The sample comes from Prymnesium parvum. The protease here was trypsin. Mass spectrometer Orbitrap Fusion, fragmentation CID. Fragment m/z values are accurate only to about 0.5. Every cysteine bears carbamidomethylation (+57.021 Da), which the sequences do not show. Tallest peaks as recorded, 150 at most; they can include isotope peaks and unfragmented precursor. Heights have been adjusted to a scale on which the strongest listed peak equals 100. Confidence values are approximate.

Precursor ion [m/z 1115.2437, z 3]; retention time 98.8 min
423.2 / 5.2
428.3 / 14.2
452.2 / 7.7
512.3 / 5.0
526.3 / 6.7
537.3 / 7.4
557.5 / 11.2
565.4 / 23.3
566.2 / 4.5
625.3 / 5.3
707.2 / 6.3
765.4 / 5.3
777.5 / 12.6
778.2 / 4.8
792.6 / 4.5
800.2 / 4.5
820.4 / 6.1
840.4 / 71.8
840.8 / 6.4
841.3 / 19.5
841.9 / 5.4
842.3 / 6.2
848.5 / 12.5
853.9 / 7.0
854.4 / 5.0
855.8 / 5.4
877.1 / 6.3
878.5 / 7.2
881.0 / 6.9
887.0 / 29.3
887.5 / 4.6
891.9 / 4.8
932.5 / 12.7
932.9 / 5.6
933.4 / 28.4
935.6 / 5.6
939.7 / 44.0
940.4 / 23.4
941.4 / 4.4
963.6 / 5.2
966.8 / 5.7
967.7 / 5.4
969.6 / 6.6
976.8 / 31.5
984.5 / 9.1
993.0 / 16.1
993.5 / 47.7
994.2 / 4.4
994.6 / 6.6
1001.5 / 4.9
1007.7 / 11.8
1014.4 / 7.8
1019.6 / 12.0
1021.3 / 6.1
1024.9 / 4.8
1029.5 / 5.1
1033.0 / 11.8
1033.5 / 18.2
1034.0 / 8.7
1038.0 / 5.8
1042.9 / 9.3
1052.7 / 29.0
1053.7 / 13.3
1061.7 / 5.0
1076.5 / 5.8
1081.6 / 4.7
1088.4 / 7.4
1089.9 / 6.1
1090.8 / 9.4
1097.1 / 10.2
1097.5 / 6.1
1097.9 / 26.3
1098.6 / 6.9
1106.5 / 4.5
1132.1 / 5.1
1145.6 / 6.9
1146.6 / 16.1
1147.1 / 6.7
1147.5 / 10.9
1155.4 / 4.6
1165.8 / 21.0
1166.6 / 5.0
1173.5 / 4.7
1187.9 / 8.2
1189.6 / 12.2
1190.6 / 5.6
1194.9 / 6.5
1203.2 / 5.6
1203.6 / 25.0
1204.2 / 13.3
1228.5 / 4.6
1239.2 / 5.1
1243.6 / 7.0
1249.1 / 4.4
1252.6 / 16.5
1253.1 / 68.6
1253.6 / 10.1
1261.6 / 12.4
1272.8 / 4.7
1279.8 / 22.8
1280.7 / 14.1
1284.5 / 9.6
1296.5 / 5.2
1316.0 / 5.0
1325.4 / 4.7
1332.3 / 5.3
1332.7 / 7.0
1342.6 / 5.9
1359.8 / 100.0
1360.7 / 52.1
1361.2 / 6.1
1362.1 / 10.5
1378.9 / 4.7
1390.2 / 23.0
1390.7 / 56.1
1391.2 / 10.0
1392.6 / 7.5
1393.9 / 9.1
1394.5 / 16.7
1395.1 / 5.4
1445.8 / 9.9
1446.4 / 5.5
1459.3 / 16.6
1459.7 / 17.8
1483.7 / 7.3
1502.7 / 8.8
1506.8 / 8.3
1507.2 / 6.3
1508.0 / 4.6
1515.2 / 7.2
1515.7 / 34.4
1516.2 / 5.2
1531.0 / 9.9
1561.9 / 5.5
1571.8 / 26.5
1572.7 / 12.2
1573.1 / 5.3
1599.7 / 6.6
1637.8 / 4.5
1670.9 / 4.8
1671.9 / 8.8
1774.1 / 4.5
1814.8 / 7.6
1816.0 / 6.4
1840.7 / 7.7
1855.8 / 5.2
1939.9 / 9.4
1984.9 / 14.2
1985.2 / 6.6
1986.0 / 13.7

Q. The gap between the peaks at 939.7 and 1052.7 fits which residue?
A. Spacing 113.0 -> leucine or isoleucine (L/I), residue mass 113.1.

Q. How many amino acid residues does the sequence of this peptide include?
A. The peptide has 34 residues.

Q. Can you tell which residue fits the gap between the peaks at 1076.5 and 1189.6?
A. It works out to 113.1, which fits leucine or isoleucine (L/I) (residue mass 113.1).

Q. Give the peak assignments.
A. 557.5 y5 | 840.4 y8 +PAD | 939.7 y9 +V | 1052.7 y10 +I | 1165.8 y11 +L | 1279.8 y12 +N | 887.0 y17 2+ | 993.5 y19 2+ +PD | 1284.5 y26 2+ | 1390.7 y28 2+ +PD | 1531.0 y31 2+ +SGH | 565.4 b6 | 777.5 b8 +PD | 848.5 b9 +A | 1019.6 b11 +GN | 1076.5 b12 +G | 1189.6 b13 +L | 1359.8 b15 +AV | 1571.8 b17 +PD | 1814.8 b20 +GGE | 976.8 b21 2+ +H | 1033.0 b22 2+ +I | 1146.6 b24 2+ +NL | 1203.2 b25 2+ +I | 1253.1 b26 2+ +V | 1394.5 b29 2+ +PAD | 1515.7 b31 2+ +EL | 1001.5 b11-H2O | 428.3 y4 or b5 | 1042.9 y20 2+ or b32 3+ | 566.2 b6 iso1 | 1053.7 y10 iso1 | 1190.6 b13 iso1 | 1280.7 y12 iso1 | 1360.7 b15 iso1 | 1572.7 b17 iso1 | 1816.0 b20 iso1

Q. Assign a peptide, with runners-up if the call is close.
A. GILSGHPDAGNGLAVPDGGEHINLIVPADELPAK
Certainty: 99%

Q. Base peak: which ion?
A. m/z 1359.8: b15, the first 15 residues (GILSGHPDAGNGLAV), charge 1+.

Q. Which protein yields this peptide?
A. Inorganic diphosphatase (AB1Y20_015178, A0AB34JZM8), residues 344 to 377.

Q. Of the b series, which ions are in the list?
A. b6, b8, b9, b11, b12, b13, b15, b17, b20, b21, b22, b24, b25, b26, b29 and b31.

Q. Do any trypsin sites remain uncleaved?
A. There are none.